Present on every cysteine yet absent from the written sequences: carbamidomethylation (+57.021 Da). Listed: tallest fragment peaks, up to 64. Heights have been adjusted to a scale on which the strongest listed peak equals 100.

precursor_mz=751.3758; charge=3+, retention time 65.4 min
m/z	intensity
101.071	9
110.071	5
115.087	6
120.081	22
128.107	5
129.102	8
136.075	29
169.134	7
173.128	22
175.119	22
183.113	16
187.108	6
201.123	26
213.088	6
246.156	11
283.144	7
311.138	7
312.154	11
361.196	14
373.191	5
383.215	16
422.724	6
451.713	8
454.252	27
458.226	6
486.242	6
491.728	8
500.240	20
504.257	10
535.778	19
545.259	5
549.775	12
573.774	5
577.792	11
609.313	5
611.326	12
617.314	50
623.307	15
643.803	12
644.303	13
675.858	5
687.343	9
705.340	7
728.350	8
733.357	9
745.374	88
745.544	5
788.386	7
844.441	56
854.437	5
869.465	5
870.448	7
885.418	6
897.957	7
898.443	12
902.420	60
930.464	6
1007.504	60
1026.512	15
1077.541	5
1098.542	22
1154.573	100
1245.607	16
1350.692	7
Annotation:
  101.071 immonium Q
  110.071 immonium H
  120.081 immonium F
  136.075 immonium Y
  173.128 a2
  175.119 y1
  183.113 b2-H2O
  201.123 b2
  246.156 y2
  283.144 int FY-CO
  311.138 int FY
  312.154 b3-H2O
  373.191 y6 2+
  383.215 y3
  422.724 y7 2+
  451.713 b8 2+
  454.252 y4
  458.226 b4
  491.728 b9-NH3 2+
  500.240 b9 2+
  504.257 y8 2+
  545.259 b5
  549.775 b10 2+
  577.792 y9 2+
  617.314 y5
  623.307 b11 2+
  675.858 y11 2+
  728.350 y6-NH3
  745.374 y6
  788.386 b7
  844.441 y7
  854.437 y14 2+
  897.957 y15 2+
  902.420 b8
  1007.504 y8
  1026.512 y17 2+
  1098.542 b10
  1154.573 y9
  1245.607 b11
  1350.692 y11
Proposed peptides:
#1 VTEQSKDNPVFYVQYAHAR (very strong, 99%)
PTMs: none; Monoisotopic mass: 2251.1022 Da; Matched intensity: 81%; Backbone bonds with an ion: 15 of 18

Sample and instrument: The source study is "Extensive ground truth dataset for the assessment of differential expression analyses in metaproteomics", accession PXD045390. Digestion enzyme: trypsin. These are HCD spectra acquired on Orbitrap Exploris 480.